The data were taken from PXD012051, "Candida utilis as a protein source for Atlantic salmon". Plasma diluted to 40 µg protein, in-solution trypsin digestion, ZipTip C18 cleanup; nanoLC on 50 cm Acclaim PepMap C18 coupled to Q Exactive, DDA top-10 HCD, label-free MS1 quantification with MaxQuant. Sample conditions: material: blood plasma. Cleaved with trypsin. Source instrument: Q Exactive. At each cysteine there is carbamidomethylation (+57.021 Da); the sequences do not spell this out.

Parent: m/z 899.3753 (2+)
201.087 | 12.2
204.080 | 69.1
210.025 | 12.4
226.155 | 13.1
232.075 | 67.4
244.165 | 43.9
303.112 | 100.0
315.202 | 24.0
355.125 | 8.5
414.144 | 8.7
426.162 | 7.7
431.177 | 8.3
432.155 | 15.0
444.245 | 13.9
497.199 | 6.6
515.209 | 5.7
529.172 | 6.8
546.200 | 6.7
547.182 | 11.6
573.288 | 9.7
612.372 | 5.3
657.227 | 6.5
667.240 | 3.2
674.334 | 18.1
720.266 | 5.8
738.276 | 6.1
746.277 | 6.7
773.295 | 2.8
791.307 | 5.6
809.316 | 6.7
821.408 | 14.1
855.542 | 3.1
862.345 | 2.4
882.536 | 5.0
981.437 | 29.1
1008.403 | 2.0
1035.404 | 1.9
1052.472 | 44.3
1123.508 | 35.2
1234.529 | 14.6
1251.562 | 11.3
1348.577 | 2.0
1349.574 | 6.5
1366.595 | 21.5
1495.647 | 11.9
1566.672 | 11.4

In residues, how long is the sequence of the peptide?
A total of 16 residues.

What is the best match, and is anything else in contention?
CAAEDQAACFTEEAPK - confident, 99%

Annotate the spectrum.
201.087 is internal-AE, 204.080 is a2+, 226.155 is y2-H2O+, 232.075 is b2+, 244.165 is y2+, 303.112 is b3+, 315.202 is y3+, 414.144 is b4-H2O+, 431.177 is internal-TEEA, 432.155 is b4+, 444.245 is y4+, 529.172 is b5-H2O+, 547.182 is b5+, 573.288 is y5+, 657.227 is b6-H2O+, 674.334 is y6+, 746.277 is b7+, 821.408 is y7+, 981.437 is y8+, 1052.472 is y9+, 1123.508 is y10+, 1234.529 is y11-NH3+, 1251.562 is y11+, 1348.577 is y12-H2O+, 1349.574 is y12-NH3+, 1366.595 is y12+, 1495.647 is y13+, 1566.672 is y14+

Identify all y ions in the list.
y2, y3, y4, y5, y6, y7, y8, y9, y10, y11, y12, y13 and y14.

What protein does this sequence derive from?
Albumin 1 (alb1, P21848), residues 582 to 597; the same sequence is also encoded elsewhere (other genes: 1).